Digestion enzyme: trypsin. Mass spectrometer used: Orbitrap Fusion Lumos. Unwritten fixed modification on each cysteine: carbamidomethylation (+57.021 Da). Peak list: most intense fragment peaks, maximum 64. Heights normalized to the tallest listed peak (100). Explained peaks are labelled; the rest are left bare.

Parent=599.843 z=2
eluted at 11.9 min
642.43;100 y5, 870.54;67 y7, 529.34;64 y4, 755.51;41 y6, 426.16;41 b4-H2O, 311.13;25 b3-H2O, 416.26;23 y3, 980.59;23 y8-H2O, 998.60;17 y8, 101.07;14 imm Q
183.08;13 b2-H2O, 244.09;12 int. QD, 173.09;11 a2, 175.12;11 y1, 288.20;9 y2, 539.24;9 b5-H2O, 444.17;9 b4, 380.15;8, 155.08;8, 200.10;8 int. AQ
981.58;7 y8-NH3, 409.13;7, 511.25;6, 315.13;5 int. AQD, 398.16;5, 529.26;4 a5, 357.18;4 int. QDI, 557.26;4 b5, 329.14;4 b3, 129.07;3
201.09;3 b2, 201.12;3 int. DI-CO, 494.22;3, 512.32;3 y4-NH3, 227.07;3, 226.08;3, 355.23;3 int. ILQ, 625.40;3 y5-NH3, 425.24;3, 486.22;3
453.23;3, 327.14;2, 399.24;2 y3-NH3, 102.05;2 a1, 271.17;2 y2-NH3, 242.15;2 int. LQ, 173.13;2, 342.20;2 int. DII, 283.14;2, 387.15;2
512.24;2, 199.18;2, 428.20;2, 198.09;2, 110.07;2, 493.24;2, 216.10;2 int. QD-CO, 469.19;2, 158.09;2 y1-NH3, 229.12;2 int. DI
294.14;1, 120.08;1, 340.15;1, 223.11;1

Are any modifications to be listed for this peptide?
No, there is none to report.

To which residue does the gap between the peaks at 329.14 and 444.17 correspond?
Here the gap is 115.03, a match for aspartate (D) with its residue mass of 115.03.

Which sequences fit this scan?
1. EAQDIILQLR, 0.99